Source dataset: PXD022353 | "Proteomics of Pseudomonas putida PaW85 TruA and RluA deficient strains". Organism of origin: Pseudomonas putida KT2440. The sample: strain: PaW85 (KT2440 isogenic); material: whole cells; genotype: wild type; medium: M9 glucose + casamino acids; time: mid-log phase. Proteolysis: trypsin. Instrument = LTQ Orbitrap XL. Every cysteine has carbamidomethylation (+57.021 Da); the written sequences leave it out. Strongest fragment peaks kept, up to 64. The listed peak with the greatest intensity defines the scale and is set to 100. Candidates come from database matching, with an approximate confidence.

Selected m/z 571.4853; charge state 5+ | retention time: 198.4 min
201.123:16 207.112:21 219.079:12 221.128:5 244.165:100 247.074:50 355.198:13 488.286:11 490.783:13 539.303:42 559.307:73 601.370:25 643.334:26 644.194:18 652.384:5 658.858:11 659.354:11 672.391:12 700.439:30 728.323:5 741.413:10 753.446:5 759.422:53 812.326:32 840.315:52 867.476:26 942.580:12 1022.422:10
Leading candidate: AYLHHLDKCGEMLSSMLNTIHNLR - fairly high
Elemental formula: C122H197N37O36S3
Monoisotopic mass: 2852.3884 Da
Mass error: +0.6 ppm
Explained intensity: 20%
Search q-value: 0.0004
Precursor neutral mass: 2852.390 Da
Matched peaks: 207.112 is a2, 490.783 is y8^2+, 539.303 is y4, 643.334 is y11^2+, 652.384 is y5, 728.323 is b12^2+, 867.476 is y7